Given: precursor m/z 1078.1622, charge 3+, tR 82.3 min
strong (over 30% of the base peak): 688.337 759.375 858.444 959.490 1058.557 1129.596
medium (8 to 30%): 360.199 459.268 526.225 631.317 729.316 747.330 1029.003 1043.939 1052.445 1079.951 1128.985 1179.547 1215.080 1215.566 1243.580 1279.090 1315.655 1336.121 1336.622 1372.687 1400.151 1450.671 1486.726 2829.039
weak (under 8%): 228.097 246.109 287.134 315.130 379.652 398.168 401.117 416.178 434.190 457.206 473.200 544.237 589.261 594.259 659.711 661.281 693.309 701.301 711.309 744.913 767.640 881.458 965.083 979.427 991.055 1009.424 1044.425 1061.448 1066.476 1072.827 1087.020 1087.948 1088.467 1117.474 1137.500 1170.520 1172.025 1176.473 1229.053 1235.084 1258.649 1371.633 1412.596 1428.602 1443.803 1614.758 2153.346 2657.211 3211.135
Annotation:
y(4) 360.199
y(5) 459.268
y(7) 631.317
y(8) 688.337
y(9) 759.375
y(10) 858.444
y(11) 959.490
y(12) 1058.557
y(13) 1129.596
y(14) 1258.649
y(15) 1315.655
y(16) 1372.687
y(17) 1486.726
y(23)(2+) 1029.003
y(26)(2+) 1179.547
y(27)(2+) 1215.080
y(28)(2+) 1243.580
y(29)(2+) 1279.090
y(30)(2+) 1336.121
y(31)(2+) 1371.633
y(32)(2+) 1400.151
y(33)(2+) 1450.671
b(3) 246.109
b(5) 434.190
b(9) 747.330
b(13) 1061.448
b(14) 1176.473
b(24)(2+) 1052.445
b(26)(2+) 1137.500
b(3)-H2O 228.097
b(4)-H2O 315.130
b(5)-H2O 416.178
b(6)-H2O 473.200
b(7)-H2O 544.237
b(9)-H2O 729.316
b(13)-NH3 1044.425
b(24)-NH3(2+) 1043.939
b(26)-NH3(2+) 1128.985
b(28)-NH3(2+) 1229.053
y(30)(2+)+i 1336.622
ID: SASSTGANAGAGEDGKADAQNGGEAVTVAGGDVGGAR [0.99]
Mods: none; Formula: C126H206N44O56; Calculated mass: 3231.4624 Da; Explained intensity: 78%; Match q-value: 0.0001; From protein: LD30155p (lost, Q9VN21); Position in protein: 500-536; Order not shown by the fragments: S1-S3, G12-E13, G15-Q20, G31-D32, G34-R37

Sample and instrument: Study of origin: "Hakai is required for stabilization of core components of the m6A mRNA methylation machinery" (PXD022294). The sample material stems from Drosophila melanogaster. Recorded for this sample: strain: S2R+; material: cells; genotype: control knockdown (lacZ dsRNA). Protein digestion was performed with trypsin. Fragmentation was carried out by HCD, with Q Exactive Plus as the instrument.